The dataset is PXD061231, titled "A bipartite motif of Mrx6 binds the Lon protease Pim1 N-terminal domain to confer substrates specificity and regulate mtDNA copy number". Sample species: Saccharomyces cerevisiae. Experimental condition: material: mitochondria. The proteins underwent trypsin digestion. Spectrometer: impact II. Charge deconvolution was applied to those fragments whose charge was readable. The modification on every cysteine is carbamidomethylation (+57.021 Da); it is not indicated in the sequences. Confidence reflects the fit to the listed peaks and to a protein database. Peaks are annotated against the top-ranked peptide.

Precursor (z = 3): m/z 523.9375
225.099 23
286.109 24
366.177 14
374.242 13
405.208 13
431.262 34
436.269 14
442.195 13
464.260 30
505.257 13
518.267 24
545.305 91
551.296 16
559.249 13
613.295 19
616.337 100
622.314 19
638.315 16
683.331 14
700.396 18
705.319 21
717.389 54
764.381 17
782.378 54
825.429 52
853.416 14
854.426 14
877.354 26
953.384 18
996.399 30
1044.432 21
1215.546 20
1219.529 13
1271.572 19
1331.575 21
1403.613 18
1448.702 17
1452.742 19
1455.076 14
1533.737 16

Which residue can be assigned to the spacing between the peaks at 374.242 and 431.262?
The observed gap, 57.020, agrees with the residue mass of glycine (G), 57.021.

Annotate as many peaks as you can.
mz,ion
374.242,y3+ +NIK
431.262,y4+ +G
545.305,y5+ +N
616.337,y6+ +A
717.389,y7+ +T
622.314,y13++
464.260,b4+
551.296,b5+ +S
638.315,b6+ +S
782.378,b8+ +SG
853.416,b9+ +A
613.295,y13-H2O++
1452.742,y15-H2O+
764.381,b8-H2O+
436.269,a4+
518.267,prec-NH3+++
225.099,int. HS
854.426,b9+ isotope

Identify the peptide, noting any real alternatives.
VNIHSSSGATANGNIK, 0.99

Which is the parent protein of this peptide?
Protein SLF1 (SLF1, Q12034), residues 153 to 168.

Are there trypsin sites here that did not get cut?
Count: 0.

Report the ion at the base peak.
m/z 616.337, ion y6+, the last 6 residues (ANGNIK), charge 1+.

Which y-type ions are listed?
y3, y4, y5, y6, y7 and y13.